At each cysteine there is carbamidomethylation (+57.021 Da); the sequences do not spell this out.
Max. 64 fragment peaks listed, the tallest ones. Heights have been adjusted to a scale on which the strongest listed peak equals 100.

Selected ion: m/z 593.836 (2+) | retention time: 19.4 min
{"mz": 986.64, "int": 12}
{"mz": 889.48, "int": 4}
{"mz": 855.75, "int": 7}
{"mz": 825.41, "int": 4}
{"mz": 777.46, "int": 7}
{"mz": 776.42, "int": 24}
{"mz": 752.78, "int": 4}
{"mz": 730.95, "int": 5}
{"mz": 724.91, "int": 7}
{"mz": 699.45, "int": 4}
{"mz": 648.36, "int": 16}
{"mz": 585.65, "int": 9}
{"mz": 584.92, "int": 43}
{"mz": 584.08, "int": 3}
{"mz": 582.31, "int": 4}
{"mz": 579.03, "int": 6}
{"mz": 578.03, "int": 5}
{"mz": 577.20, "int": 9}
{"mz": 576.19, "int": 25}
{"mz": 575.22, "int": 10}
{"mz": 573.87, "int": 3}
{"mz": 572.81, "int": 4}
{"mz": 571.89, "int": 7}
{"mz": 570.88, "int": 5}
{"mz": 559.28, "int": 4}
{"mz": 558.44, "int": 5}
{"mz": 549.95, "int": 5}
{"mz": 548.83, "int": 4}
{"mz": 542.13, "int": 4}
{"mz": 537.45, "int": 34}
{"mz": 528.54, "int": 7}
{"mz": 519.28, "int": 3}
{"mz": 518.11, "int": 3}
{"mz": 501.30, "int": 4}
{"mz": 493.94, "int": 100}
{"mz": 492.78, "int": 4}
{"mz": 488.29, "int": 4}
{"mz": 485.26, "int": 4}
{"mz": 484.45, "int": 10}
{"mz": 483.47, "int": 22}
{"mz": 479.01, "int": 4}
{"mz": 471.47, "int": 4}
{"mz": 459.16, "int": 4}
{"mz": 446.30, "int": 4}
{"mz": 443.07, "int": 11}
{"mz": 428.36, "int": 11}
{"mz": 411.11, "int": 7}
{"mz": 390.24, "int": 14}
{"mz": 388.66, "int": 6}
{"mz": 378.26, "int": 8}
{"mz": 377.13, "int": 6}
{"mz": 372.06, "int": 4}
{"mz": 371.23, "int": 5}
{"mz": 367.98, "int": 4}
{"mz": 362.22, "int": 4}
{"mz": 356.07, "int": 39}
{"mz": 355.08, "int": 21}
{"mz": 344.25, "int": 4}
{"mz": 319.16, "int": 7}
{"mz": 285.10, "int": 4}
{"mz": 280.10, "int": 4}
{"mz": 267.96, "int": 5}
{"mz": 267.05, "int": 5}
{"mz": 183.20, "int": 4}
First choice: ISPIKCREAL (confidence 99%)
Calculated mass: 1185.6540 Da; Share of listed intensity explained: 43%; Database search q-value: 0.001; Protein: Complement C3 (C3, P01024); Species: Homo sapiens; Residues whose order the peaks leave open: E8-L10
Labelled peaks:
- b2-18, 183.20
- b3-18, 280.10
- b7^2, 428.36
- y4, 488.29
- y8^2, 493.94
- y9^2, 537.45
- parent-18^2, 584.92
- y5, 648.36
- b6, 699.45
- y6, 776.42
- y6 isotope, 777.46
- y7, 889.48
- y8, 986.64

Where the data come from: Species: Homo sapiens. Sample conditions: method: Orbitrap Fusion Lumos, chymotrypsin digest, CID. Digestion: chymotrypsin. The data were collected using CID fragmentation. The fragment scans are low resolution (about ±0.5 m/z).